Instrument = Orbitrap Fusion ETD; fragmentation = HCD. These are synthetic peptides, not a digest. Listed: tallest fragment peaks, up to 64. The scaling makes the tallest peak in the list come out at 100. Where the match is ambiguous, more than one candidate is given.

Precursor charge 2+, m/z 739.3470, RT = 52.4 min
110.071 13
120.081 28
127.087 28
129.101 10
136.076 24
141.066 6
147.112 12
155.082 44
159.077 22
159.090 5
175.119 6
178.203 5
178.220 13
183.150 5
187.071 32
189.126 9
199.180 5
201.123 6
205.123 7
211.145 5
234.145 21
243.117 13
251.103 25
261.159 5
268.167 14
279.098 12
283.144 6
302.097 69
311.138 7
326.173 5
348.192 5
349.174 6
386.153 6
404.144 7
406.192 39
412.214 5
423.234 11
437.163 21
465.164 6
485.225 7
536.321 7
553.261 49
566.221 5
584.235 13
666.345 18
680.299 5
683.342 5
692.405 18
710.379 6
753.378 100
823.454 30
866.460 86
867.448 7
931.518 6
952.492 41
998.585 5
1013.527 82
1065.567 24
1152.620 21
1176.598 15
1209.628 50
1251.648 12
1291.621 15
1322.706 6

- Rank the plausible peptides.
  1) GEDYFLSLFGDSK (prob. 99%)

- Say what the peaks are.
  147.112 [y1]; 234.145 [y2]; 349.174 [y3]; 406.192 [y4]; 553.261 [y5]; 666.345 [y6]; 753.378 [y7]; 866.460 [y8]; 1013.527 [y9]; 1176.598 [y10]; 1291.621 [y11]; 187.071 [b2]; 302.097 [b3]; 465.164 [b4]; 129.101 [y1-H2O]; 159.077 [a2]; 437.163 [a4]; 201.123 [int. LS]; 251.103 [int. DY-CO]; 261.159 [int. FL]; 279.098 [int. DY]; 283.144 [int. YF-CO]; 311.138 [int. YF]; 348.192 [int. FLS]; 120.081 [imm. F]; 136.076 [imm. Y]

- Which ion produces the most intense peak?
  m/z 753.378, ion y7, the last 7 residues (SLFGDSK), charge 1+.

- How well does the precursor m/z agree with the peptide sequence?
  Calc. m/z 739.3459, error +1.5 ppm.

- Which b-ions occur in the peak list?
  b2, b3 and b4.